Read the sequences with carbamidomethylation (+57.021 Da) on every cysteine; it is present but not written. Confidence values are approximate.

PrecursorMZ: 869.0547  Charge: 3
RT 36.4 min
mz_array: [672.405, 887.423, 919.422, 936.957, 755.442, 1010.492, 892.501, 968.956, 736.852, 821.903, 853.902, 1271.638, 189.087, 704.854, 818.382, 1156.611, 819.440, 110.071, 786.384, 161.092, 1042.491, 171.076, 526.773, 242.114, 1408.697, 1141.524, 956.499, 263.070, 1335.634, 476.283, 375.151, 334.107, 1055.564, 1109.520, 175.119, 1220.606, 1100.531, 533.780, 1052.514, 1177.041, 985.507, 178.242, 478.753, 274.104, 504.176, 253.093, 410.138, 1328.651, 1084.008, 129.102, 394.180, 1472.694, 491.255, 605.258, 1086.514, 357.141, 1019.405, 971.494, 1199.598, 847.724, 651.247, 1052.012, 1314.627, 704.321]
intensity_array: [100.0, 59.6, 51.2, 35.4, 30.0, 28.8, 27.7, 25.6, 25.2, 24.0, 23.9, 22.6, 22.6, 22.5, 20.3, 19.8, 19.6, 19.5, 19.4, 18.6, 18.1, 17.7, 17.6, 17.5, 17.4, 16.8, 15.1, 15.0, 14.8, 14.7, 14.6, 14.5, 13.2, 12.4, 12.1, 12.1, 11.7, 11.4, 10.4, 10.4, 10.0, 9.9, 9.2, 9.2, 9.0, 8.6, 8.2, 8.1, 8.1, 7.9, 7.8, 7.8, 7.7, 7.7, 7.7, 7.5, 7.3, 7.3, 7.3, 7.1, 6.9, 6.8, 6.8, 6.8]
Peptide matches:
* TSADM[+15.9949]FVMAYHDTYHM[+15.9949]PVSITR (99%)
Modified residues: oxidation on M5 and oxidation on M16
Formula: C113H169N29O36S3
Intensity explained: 83%
Bond coverage: 15 of 21
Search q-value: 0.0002
Assignments: 110.071 is immonium H; 161.092 is a2+; 171.076 is b2-H2O+; 175.119 is y1+; 189.087 is b2+; 242.114 is b3-H2O+; 253.093 is internal HD; 263.070 is internal DM[+15.9949]; 274.104 is internal SAD; 334.107 is internal ADM[+15.9949]; 357.141 is b4-H2O+; 375.151 is b4+; 394.180 is internal M[+15.9949]FV; 410.138 is internal DM[+15.9949]F; 476.283 is y4+; 478.753 is y8++; 504.176 is b5-H2O+; 605.258 is b6-CH4SO+; 651.247 is b6-H2O+; 672.405 is y6+; 704.321 is b7-CH4SO+; 704.854 is y12-CH4SO++; 736.852 is y12++; 755.442 is y7-CH4SO+; 786.384 is y13-CH4SO++; 818.382 is y13++; 819.440 is y7+; 821.903 is y14-CH4SO++; 847.724 is p-CH4SO+++; 853.902 is y14++; 887.423 is y15-CH4SO++; 892.501 is y8-CH4SO+; 919.422 is y15++; 936.957 is y16-CH4SO++; 956.499 is y8+; 968.956 is y16++; 1010.492 is y17-CH4SO++; 1042.491 is y17++; 1055.564 is y9-CH4SO+; 1156.611 is y10-CH4SO+; 1220.606 is y10+; 1271.638 is y11-CH4SO+; 1335.634 is y11+; 1408.697 is y12-CH4SO+; 1472.694 is y12+

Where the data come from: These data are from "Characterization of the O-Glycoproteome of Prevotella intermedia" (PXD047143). The sample was prepared from Prevotella intermedia ATCC 25611 = DSM 20706. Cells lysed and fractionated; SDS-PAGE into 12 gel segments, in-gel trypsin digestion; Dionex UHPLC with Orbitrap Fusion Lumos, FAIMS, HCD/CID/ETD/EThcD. Proteolytic enzyme: trypsin. Instrument used: Orbitrap Fusion Lumos. Fragmentation used: HCD.